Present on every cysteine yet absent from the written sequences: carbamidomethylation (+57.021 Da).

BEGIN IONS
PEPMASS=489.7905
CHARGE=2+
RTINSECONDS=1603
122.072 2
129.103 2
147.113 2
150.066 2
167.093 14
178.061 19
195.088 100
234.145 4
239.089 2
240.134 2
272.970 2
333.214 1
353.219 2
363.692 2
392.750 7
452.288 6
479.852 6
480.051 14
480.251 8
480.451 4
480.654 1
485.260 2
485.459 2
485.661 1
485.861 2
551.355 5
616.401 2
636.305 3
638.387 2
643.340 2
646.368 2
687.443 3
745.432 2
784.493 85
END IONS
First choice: GHPAALVVSK [confident]
Formula: C44H75N13O12; Monoisotopic mass: 977.5658 Da; Precursor error: +0.6 ppm; Explained intensity: 76%; Cleavages seen: 6 of 9; Species: Homo sapiens; Precursor neutral mass: 977.566 Da; Order not fixed by the main ion series: G1-H2, A5-V7
Ion assignments:
129.103,y1-H2O+
147.113,y1+
167.093,a2+
195.088,b2+
234.145,y2+
240.134,int PAA
333.214,y3+
353.219,int PAAL
392.750,y8++
452.288,int PAALV
551.355,int PAALVV
616.401,y6+
646.368,b7+
687.443,y7+
745.432,b8+
784.493,y8+

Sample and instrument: Species of origin: Homo sapiens. Frag. method: HCD.